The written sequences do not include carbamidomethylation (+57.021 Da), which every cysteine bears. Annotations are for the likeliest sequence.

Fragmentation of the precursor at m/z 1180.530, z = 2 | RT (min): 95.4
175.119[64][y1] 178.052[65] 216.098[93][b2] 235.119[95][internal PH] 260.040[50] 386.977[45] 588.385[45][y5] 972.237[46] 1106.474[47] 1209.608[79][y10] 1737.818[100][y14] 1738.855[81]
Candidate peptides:
- TNYDEPHMYTDFEETKAIR [90%]
Modifications: none
Chemical formula: C103H150N26O36S
Calculated mass: 2359.0427 Da
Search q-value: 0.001
Protein match: Uncharacterized protein (LtaPh_2824300, A0A640KLN4)
Residues: 148-166
Species: Leishmania tarentolae
Precursor neutral mass: 2359.045 Da
Order taken from the database: T1-N2, Y3-E5, P6-Y9, T10-E14, T15-I18

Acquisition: Species in the dataset: Leishmania tarentolae and Trypanosoma cruzi cruzi. The proteins had been digested by trypsin. Measured on Q Exactive (HCD).